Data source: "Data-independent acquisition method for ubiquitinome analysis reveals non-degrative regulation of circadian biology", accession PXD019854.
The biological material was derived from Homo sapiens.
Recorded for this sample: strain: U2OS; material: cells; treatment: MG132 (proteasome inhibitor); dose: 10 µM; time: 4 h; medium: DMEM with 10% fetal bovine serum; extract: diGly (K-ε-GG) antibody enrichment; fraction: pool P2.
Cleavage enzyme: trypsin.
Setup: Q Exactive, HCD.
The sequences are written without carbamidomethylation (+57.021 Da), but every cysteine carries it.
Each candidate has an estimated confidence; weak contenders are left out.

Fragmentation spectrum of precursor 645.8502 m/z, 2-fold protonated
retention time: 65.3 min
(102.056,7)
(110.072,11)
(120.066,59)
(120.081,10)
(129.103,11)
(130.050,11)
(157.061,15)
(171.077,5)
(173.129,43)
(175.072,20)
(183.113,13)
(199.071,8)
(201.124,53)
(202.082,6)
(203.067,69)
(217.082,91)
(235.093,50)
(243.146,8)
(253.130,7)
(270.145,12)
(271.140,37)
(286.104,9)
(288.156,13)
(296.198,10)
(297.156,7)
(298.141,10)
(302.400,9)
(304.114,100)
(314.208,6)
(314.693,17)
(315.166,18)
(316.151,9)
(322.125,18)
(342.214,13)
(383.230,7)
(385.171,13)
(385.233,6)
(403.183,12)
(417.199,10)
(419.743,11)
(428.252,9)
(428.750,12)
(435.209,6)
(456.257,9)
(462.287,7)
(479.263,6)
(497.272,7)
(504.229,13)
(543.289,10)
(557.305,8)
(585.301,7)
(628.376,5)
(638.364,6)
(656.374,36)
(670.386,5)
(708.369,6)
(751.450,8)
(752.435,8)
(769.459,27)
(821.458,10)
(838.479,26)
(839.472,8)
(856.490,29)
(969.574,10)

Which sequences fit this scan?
{"VK(+114.04)NSLLSLSDT": 0.99}

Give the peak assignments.
y1-18 102.056, y1 120.066, int(SL-28) 173.129, int(SD-28) 175.072, int(SL-18) 183.113, int(SL) 201.124, int(NS) 202.082, int(SD) 203.067, y2-18 217.082, y2 235.093, int(SLS-18) 270.145, int(SLS) 288.156, int(SLL-18) 296.198, int(NSL-18) 297.156, int(LSD-18) 298.141, y3-18 304.114, int(SLL) 314.208, int(NSL) 315.166, int(LSD) 316.151, y3 322.125, b2 342.214, b6(2+) 385.233, int(SLSD) 403.183, y4-18 417.199, b7-18(2+) 419.743, int(NSLL) 428.252, b7(2+) 428.750, y4 435.209, b3 456.257, y5-18 504.229, b4 543.289, int(K(+114.04)NSL) 557.305, a5 628.376, b5-18 638.364, b5 656.374, b6-18 751.450, b6-17 752.435, b6 769.459, b7-18 838.479, b7 856.490, b8 969.574

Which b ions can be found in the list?
b2, b3, b4, b5, b6, b7 and b8.

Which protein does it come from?
Eukaryotic translation initiation factor 3 subunit M (EIF3M, Q7L2H7), residues 364 to 374.

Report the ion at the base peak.
That peak, m/z 304.114, is y3-18: the last 3 residues (SDT), charge 1+ after loss of water.

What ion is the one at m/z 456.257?
What appears at m/z 456.257 is b3, namely the first 3 residues (VKN), charge 1+.